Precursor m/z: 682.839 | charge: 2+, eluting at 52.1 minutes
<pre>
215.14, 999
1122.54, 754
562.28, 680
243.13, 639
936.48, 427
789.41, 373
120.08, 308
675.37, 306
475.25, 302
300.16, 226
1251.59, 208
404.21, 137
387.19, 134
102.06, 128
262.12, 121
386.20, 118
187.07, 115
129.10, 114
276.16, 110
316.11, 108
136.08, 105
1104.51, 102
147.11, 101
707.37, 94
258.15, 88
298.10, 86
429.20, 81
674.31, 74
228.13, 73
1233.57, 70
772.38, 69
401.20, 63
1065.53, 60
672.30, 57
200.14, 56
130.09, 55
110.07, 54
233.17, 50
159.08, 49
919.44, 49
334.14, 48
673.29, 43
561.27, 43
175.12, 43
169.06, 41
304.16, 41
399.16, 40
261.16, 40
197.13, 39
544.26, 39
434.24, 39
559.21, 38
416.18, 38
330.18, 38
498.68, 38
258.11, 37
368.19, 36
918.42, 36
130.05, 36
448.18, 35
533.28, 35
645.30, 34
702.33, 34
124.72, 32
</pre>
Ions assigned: y1 at 147.11, y2 at 276.16, y3 at 404.21, y4 at 475.25, y5 at 562.28, y6 at 675.37, y7 at 789.41, y8 at 936.48, y9 at 1065.53, y10 at 1122.54, y11 at 1251.59, b2 at 243.13, b3 at 300.16, b4 at 429.20, y1-H2O at 129.10, y1-NH3 at 130.09, y2-H2O at 258.15, y3-H2O at 386.20, y3-NH3 at 387.19, y7-NH3 at 772.38, y8-NH3 at 919.44, y11-H2O at 1233.57, b6-H2O at 672.30, b6-NH3 at 673.29, a2 at 215.14, a4 at 401.20, int(SA) at 159.08, int(EG-H2O) at 169.06, int(EG) at 187.07, int(NL-CO) at 200.14, int(NL) at 228.13, int(QE) at 258.11, int(FN) at 262.12, int(EGE-H2O) at 298.10, int(EGE) at 316.11, int(GEF) at 334.14, int(SAQE) at 416.18, E immonium at 102.06, F immonium at 120.08
Leading candidate: IEGEFNLSAQEK - near certain
PTMs: none
Theoretical neutral mass: 1363.6620 Da
Bond coverage: 11 of 11
Organism: Segatella baroniae

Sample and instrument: The sample derives from Segatella baroniae B14. Sample details: strain: B14; material: cells; medium: M2-B. The digest was prepared with trypsin. Instrument and fragmentation method: Q Exactive HF, HCD.